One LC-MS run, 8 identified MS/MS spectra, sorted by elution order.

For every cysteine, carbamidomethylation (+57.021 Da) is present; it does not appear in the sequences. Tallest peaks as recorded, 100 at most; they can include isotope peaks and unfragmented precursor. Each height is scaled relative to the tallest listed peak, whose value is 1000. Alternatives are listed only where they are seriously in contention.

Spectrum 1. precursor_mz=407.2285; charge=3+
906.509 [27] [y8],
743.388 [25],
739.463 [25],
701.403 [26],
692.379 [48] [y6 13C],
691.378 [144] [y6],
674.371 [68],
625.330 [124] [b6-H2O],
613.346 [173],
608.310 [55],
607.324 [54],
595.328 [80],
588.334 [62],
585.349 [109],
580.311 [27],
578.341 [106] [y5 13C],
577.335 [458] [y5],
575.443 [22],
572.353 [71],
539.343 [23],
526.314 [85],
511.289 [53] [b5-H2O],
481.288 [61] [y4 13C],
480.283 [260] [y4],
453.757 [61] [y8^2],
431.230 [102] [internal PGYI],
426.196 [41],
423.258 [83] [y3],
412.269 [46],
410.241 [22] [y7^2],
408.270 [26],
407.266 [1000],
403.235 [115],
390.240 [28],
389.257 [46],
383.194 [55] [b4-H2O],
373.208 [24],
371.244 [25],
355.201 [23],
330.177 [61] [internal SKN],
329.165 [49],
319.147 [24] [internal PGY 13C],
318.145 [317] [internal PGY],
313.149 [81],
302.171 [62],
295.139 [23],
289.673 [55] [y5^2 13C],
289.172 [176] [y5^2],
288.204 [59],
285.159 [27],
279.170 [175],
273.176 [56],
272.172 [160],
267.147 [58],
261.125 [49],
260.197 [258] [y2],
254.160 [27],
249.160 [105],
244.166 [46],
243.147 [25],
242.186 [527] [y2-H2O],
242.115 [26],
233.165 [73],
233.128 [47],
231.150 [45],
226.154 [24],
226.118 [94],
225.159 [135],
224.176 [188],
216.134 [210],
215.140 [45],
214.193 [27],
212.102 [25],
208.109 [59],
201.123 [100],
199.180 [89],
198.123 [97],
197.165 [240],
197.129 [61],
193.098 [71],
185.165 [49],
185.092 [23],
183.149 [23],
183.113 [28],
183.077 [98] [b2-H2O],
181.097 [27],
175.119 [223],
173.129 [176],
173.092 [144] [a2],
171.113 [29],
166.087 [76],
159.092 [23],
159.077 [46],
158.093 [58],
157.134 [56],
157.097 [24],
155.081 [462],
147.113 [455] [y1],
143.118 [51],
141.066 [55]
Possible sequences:
1) EALSKNPGYIK	99%
PTMs: none

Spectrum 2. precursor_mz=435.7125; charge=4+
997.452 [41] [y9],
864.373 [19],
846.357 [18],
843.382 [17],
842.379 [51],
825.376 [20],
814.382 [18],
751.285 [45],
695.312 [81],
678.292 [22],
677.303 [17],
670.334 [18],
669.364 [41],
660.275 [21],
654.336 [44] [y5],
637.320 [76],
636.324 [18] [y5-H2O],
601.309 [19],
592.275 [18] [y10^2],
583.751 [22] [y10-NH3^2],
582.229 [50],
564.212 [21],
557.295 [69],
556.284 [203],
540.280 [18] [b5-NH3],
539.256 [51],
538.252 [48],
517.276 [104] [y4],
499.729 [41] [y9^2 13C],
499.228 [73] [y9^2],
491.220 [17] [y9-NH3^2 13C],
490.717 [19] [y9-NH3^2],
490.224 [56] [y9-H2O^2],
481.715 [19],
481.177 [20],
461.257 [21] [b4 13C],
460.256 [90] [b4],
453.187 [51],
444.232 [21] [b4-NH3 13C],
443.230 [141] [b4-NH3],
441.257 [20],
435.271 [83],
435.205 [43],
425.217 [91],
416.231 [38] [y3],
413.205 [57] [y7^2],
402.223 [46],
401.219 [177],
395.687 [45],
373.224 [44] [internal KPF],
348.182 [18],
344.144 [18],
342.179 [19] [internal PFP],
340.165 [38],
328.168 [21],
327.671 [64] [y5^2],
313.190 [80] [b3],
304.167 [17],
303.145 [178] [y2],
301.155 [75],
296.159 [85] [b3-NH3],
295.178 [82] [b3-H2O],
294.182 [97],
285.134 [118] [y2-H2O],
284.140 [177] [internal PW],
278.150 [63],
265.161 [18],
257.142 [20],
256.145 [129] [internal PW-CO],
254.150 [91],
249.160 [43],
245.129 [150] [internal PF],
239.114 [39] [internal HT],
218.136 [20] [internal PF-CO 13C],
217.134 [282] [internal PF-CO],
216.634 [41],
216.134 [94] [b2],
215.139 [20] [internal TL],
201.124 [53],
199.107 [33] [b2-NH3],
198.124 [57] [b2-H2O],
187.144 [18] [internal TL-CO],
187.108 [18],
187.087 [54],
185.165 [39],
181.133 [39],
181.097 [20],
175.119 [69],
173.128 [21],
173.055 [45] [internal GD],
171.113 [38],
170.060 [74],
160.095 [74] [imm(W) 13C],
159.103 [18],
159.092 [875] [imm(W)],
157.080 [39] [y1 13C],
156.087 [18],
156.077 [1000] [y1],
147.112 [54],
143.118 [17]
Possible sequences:
1) SKPFPWGDGNHTLFH	99%
PTMs: none

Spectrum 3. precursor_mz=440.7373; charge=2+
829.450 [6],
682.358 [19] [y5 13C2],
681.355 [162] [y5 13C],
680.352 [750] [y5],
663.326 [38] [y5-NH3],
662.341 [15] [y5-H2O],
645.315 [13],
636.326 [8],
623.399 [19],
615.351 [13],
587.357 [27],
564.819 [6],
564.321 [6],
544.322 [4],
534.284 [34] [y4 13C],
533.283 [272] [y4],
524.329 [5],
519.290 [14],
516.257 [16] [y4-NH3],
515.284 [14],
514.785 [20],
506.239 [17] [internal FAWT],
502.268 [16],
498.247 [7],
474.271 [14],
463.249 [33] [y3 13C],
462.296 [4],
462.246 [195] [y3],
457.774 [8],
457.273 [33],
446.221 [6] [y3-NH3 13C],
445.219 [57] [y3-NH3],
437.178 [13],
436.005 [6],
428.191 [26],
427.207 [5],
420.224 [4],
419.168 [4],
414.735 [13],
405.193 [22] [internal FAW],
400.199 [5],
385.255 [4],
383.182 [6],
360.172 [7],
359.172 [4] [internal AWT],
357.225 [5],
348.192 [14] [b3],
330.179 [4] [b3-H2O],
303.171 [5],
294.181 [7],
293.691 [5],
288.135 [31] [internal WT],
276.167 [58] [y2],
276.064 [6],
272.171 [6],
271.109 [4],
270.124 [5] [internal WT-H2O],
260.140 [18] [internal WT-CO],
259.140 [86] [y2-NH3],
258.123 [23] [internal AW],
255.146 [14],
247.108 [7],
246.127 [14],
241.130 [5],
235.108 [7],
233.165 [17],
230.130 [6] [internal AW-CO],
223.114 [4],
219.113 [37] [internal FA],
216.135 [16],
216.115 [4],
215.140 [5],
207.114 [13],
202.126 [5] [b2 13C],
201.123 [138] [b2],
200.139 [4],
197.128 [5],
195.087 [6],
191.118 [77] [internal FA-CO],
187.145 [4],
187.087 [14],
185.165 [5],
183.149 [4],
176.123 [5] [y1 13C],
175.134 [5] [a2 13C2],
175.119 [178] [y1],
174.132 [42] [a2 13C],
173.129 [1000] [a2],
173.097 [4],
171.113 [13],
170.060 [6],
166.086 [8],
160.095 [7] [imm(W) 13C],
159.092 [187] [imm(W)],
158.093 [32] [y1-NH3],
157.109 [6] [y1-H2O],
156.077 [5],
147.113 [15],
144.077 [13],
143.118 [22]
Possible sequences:
1) SIFAWTR	99%
PTMs: none

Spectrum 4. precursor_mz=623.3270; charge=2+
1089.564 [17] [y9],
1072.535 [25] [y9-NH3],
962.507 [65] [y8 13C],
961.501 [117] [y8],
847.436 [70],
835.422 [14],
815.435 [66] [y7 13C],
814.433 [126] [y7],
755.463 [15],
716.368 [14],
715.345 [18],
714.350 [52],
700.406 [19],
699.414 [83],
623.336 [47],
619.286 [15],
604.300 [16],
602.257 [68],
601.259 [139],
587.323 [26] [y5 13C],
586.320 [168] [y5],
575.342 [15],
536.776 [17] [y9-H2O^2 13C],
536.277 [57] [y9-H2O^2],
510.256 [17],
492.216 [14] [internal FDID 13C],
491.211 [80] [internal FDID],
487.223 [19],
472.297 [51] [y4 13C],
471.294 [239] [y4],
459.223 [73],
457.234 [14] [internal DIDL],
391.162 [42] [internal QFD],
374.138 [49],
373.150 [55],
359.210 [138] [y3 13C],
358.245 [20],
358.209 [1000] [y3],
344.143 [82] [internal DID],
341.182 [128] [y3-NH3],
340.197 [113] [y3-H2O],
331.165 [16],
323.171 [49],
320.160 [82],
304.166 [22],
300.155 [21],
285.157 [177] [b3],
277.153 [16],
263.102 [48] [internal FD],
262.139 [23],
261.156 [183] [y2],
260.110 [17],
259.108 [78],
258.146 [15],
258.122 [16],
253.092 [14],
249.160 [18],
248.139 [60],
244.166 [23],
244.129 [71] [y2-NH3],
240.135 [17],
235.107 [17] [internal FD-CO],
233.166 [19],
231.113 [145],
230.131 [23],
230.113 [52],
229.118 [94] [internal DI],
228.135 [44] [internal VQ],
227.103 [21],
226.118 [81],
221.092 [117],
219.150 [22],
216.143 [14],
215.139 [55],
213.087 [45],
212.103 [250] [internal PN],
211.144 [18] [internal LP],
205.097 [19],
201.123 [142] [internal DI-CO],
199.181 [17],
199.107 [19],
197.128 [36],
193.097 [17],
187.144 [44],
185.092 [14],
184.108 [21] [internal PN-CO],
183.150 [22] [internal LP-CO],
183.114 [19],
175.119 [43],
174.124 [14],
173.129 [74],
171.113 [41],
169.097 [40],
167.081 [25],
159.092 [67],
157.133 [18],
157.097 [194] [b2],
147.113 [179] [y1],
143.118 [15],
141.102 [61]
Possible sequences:
1) GVQFDIDLPNK	99%
PTMs: none

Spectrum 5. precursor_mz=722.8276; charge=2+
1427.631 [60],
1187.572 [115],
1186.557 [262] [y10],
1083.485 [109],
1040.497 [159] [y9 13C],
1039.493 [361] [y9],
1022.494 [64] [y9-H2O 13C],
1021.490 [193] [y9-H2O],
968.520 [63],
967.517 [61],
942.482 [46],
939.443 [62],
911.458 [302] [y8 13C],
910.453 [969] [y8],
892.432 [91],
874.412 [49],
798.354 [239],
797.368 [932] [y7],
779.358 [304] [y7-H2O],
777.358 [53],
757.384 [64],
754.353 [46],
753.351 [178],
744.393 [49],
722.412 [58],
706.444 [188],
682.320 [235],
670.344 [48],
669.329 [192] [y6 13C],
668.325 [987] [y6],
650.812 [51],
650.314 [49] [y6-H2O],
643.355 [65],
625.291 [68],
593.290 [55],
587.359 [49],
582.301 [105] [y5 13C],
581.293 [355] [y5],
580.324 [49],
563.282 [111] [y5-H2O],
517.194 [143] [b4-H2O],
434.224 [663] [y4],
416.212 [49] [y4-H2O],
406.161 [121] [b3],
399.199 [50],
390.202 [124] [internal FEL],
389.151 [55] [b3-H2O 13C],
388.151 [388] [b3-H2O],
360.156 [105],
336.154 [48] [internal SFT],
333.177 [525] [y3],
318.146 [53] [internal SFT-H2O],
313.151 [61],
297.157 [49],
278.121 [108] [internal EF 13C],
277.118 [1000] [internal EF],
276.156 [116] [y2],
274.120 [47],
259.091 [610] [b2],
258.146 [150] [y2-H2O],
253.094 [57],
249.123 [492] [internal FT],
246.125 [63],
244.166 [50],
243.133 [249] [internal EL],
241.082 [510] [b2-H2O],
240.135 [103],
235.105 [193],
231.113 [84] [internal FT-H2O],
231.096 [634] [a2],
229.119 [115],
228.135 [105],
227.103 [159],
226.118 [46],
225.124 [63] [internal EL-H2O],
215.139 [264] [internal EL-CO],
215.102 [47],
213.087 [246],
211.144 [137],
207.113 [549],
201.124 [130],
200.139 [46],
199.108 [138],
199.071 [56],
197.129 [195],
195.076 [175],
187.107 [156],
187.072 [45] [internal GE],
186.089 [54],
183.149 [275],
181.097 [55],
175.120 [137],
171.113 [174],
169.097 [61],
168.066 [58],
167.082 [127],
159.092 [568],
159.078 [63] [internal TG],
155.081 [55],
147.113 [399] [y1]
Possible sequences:
1) EEFELESFTGEK	99%
PTMs: none

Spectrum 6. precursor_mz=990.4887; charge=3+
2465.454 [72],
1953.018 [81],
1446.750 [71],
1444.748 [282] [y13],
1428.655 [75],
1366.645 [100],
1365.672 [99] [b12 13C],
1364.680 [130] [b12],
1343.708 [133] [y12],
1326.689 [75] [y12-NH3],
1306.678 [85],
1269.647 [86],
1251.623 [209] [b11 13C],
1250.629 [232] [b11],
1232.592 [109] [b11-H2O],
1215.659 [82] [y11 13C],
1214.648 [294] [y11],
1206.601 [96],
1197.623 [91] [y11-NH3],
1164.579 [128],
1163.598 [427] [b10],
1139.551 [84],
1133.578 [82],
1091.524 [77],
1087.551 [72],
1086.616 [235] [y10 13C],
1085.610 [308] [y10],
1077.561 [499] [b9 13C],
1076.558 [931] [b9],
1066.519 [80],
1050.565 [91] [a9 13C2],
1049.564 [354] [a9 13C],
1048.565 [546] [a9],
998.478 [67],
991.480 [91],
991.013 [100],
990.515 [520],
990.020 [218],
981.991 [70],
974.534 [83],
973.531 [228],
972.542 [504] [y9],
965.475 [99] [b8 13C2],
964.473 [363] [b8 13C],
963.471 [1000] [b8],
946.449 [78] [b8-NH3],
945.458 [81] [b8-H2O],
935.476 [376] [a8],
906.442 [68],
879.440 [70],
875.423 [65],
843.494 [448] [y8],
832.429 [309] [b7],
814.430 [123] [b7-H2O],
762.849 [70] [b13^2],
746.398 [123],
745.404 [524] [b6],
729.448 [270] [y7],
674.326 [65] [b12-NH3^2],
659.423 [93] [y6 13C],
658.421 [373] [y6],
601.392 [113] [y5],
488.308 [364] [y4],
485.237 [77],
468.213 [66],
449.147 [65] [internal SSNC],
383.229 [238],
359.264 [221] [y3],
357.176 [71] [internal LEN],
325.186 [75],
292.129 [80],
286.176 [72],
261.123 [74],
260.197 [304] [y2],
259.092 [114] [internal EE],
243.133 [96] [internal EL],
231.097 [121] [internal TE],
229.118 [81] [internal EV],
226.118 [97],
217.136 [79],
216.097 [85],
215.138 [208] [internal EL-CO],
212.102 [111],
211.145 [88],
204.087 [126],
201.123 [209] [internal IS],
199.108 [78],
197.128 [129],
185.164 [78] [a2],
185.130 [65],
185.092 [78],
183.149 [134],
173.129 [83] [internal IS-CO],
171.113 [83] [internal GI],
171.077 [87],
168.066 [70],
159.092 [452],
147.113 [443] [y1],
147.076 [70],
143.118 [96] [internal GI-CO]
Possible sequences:
1) VLRNFDSMISSNCTEELENAGIEVLK isolated at M+1	99%
PTMs: only the fixed ones

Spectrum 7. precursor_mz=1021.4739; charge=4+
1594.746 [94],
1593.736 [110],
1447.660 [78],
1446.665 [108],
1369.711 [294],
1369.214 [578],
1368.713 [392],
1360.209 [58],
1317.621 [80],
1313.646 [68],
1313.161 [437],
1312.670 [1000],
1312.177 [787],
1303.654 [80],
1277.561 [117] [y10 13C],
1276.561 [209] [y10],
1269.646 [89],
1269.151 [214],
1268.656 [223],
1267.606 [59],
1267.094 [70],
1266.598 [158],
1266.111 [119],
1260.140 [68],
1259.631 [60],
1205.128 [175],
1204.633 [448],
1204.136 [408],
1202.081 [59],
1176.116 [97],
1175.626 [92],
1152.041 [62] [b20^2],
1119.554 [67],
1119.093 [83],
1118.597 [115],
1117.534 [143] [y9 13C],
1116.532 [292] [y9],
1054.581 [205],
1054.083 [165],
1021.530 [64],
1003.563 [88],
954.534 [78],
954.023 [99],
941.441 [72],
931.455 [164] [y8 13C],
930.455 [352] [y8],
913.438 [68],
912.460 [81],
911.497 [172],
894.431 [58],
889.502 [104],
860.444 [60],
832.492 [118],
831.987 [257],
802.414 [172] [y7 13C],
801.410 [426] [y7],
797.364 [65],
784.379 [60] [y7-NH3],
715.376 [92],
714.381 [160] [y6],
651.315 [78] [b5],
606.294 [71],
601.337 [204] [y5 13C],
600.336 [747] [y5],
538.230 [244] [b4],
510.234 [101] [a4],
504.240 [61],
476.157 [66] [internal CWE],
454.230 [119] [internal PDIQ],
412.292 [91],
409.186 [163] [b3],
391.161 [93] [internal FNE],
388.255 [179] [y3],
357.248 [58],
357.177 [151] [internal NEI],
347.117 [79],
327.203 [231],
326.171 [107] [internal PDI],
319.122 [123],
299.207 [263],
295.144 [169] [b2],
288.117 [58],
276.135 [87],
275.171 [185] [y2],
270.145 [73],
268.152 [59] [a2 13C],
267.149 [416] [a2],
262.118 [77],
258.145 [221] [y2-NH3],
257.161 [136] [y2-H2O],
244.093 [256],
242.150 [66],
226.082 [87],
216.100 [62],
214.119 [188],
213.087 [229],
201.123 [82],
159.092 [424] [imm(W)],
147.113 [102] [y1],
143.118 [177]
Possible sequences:
1) FFNEISTVFPDHFIHLGGDEVEFQCWESNPDIQK isolated at M+1	99%
PTMs: only the fixed ones

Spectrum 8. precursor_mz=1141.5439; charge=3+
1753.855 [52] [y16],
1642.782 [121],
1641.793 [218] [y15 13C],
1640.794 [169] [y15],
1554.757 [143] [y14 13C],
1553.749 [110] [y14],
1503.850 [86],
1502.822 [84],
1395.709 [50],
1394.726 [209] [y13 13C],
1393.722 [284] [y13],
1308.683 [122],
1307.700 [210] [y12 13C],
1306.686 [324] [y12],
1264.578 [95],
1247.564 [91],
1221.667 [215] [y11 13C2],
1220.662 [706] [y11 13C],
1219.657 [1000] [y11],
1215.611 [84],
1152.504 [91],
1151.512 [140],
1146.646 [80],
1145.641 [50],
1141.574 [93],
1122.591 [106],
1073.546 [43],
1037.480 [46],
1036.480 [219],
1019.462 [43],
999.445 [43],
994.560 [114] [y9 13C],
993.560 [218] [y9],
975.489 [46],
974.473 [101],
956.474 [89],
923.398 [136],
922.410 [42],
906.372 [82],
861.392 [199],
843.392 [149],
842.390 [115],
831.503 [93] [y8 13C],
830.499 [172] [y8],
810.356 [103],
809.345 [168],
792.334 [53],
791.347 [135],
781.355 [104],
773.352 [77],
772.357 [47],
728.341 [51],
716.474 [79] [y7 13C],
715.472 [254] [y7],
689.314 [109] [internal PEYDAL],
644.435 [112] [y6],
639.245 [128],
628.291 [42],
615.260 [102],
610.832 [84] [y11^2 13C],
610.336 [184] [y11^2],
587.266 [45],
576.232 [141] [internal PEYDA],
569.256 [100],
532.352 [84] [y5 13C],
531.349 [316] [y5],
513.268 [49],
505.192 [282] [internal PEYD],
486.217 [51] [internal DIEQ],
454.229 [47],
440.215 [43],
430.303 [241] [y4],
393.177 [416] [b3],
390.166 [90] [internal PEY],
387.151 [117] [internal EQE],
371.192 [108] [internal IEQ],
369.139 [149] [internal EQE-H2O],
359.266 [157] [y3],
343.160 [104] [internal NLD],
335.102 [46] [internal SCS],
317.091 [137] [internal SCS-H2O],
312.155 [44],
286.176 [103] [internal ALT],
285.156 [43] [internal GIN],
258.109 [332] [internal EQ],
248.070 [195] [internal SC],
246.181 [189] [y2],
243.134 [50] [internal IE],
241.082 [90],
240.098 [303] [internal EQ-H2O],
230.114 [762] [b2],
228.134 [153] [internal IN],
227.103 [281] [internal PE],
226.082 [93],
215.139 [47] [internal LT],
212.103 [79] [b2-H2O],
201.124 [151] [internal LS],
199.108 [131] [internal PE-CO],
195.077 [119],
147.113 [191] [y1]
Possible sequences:
1) TQYM(ox)DGINLDIEQELSCSSPEYDALTALVK isolated at M+3	85%
PTMs: oxidation on M4

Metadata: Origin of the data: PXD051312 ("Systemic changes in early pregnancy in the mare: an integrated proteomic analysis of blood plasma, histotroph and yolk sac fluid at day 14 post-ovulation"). The sample under study is from Equus caballus. For digestion, trypsin was used. Fragmentation by HCD.